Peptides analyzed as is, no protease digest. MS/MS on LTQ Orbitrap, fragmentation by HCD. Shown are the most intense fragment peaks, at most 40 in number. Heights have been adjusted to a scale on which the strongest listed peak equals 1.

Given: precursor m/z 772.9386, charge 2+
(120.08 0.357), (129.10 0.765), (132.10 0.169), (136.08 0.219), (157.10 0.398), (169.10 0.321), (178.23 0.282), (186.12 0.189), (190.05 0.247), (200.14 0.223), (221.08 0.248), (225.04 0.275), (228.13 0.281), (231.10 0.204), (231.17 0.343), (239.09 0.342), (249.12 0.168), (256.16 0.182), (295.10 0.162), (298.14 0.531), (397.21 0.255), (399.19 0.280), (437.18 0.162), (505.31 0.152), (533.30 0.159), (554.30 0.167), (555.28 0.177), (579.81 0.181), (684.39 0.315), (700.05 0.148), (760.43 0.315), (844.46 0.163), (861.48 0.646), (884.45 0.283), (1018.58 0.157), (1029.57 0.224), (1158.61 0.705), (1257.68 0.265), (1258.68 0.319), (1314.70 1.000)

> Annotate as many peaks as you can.
132.10 (y1+); 231.17 (y2+); 684.39 (y7+); 186.12 (b2+); 533.30 (b5+); 760.43 (b7+); 861.48 (b8+); 1029.57 (b10+); 1158.61 (b11+); 579.81 (b11++); 1257.68 (b12+); 1314.70 (b13+); 169.10 (b2-NH3+); 844.46 (b8-NH3+); 505.31 (a5+); 129.10 (internal VG-CO); 157.10 (internal VG); 200.14 (internal NI-CO); 228.13 (internal NI); 249.12 (internal TF); 256.16 (internal VGV); 298.14 (internal PAE); 397.21 (internal PAEV); 399.19 (internal TPAE); 120.08 (F immonium); 1258.68 (b12+ iso1)

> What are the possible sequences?
- GKTFVNITPAEVGVL	99%

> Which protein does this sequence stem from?
Profilin-1 (PFN1, P07737), residues 37 to 51.